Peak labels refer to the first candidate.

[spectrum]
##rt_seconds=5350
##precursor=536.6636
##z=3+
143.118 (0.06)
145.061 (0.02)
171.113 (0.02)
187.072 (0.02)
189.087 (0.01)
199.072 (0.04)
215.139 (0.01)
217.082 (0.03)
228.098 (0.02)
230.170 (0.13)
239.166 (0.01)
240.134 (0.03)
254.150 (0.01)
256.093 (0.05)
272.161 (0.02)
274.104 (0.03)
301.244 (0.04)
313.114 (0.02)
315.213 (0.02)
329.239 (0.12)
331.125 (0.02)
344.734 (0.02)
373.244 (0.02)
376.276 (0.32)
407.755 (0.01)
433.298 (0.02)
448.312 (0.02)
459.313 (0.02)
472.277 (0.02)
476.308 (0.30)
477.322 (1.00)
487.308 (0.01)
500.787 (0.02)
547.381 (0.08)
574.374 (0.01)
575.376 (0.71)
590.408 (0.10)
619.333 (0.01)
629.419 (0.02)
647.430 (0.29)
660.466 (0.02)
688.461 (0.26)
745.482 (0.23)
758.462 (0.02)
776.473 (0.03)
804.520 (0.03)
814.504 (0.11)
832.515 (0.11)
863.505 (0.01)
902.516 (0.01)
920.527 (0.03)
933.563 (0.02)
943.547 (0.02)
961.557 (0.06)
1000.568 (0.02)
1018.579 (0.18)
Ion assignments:
ion	m/z
y1	376.28
y2	477.32
y2++	239.17
y3	590.41
y4	647.43
y5	776.47
y6	863.51
y7	920.53
b1	329.24
b2	476.31
b3	575.38
b4	688.46
b5	745.48
b6	832.52
b7	961.56
b8	1018.58
y2-H2O	459.31
y4-H2O	629.42
y4-H2O++	315.21
y5-H2O	758.46
y7-H2O	902.52
b6-H2O	814.50
b7-H2O	943.55
b8-H2O	1000.57
a1	301.24
a2	448.31
a3	547.38
a4	660.47
a6	804.52
a7	933.56
int(IG-CO)	143.12
int(GS)	145.06
int(IG)	171.11
int(EG)	187.07
int(SE-CO)	189.09
int(SE-H2O)	199.07
int(IT)	215.14
int(SE)	217.08
int(GIT-H2O)	254.15
int(GSE-H2O)	256.09
int(GIT)	272.16
int(GSE)	274.10
int(GSEG)	331.13
whole tag	230.17
Peptide call: [+229.1629]-VFVIGSEGITK[+229.1629]
How sure: 0.99
Precursor mass error: -0.6 ppm
Bond coverage: 10 of 10
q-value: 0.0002
Measured neutral mass: 1606.969 Da
Residues the ladder does not order: none

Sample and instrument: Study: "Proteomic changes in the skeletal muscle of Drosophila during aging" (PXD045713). In terms of species, the sample is from Drosophila melanogaster. Sample conditions: run type: fraction series; strain: w1118; material: thorax (skeletal muscle), male; mixed conditions: age 1 week and 8 weeks; fraction: 11. The digest was prepared with trypsin. Fragment spectra were generated by HCD and measured on Orbitrap Fusion.